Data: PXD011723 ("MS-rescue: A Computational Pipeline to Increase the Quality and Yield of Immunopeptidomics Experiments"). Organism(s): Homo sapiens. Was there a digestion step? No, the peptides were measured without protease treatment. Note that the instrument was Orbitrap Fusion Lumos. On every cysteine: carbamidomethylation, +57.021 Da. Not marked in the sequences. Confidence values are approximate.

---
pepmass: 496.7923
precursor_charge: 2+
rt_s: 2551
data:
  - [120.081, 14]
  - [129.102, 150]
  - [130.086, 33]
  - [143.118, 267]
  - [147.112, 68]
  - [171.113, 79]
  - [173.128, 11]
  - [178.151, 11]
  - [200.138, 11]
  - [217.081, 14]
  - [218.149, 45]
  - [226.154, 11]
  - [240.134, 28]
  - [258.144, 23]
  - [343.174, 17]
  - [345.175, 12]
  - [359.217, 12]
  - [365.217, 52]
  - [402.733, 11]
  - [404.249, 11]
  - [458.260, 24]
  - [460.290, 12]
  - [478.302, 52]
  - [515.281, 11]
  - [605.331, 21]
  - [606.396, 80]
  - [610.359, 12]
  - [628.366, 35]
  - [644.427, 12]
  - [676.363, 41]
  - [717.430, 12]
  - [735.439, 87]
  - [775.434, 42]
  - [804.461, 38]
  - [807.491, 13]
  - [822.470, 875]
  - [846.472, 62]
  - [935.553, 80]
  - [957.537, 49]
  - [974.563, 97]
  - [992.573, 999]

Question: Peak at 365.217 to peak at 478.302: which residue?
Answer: The observed gap, 113.085, agrees with the residue mass of leucine or isoleucine (L/I), 113.084.

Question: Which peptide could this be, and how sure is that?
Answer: GLSEKIFAK, firm

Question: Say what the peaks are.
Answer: prec 992.57, y7 822.47, a2 143.12, y1-H2O 129.10, y6 735.44, y8 935.55, y5 606.40, b2 171.11, y1 147.11, b8 846.47, y4 478.30, y3 365.22, y2 218.15, b7 775.43, y7-H2O 804.46, b6 628.37, y1-NH3 130.09, b3-H2O 240.13, LSEK internal 458.26, b3 258.14, SE internal 217.08, immonium F 120.08, y4-H2O 460.29, y6-H2O 717.43, y6-H2O²⁺ 359.22, SEK internal 345.18, b6-H2O 610.36, b5 515.28, y7-H2O²⁺ 402.73, y2-H2O 200.14

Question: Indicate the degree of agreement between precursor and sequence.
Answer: By calculation the m/z is 496.7924, which means an error of -0.2 ppm.